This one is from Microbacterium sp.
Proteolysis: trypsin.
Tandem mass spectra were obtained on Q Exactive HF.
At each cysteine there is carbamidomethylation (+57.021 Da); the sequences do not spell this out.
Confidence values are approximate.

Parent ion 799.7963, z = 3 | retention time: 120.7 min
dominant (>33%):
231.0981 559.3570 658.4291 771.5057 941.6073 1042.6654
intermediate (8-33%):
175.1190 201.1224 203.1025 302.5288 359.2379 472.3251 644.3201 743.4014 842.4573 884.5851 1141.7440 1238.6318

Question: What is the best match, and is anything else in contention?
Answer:
1) TEVDKAVVGQAGTVTGLLVSLLAR 0.99

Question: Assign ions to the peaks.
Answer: y1 = 175.1190, y3 = 359.2379, y4 = 472.3251, y5 = 559.3570, y6 = 658.4291, y7 = 771.5057, y8 = 884.5851, y9 = 941.6073, y10 = 1042.6654, y11 = 1141.7440, b2 = 231.0981, b6 = 644.3201, b7 = 743.4014, b8 = 842.4573, b13-H2O = 1238.6318, a2 = 203.1025, int TV = 201.1224